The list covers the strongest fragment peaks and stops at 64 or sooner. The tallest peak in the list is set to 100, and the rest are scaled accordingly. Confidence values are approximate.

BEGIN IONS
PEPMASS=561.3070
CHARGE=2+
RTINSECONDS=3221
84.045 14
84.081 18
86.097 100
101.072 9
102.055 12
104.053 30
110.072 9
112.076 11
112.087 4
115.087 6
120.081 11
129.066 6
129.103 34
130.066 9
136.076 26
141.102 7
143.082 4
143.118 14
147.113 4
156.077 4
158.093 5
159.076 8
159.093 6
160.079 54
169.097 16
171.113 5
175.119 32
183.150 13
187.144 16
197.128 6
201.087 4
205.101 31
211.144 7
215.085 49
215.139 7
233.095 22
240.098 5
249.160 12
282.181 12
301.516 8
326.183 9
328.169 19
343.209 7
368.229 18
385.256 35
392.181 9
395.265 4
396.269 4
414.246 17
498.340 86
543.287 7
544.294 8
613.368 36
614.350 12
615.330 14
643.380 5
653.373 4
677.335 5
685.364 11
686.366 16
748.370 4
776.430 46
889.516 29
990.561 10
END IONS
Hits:
- MTLYDIPLR - 99%
Modifications: none
Theoretical neutral mass: 1120.5951 Da
Precursor error: +3.9 ppm
Peak annotations:
  86.097 imm(L/I)
  104.053 imm(M)
  112.087 imm(R-NH3)
  136.076 imm(Y)
  158.093 y1-NH3
  175.119 y1
  183.150 int. IP-CO
  187.144 int. TL-CO
  197.128 int. TL-H2O
  205.101 a2
  211.144 int. IP
  215.085 b2-H2O
  215.139 int. TL
  233.095 b2
  328.169 b3-H2O
  368.229 y3-NH3
  385.256 y3
  392.181 int. LYD
  498.340 y4
  613.368 y5
  776.430 y6
  889.516 y7
  990.561 y8

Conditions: The sample comes from Streptomyces peucetius subsp. caesius. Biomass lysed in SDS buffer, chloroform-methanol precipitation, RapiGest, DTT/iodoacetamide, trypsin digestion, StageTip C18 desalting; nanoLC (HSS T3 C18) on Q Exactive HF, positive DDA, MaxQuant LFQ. The protease here was trypsin. These are HCD spectra acquired on Q Exactive HF.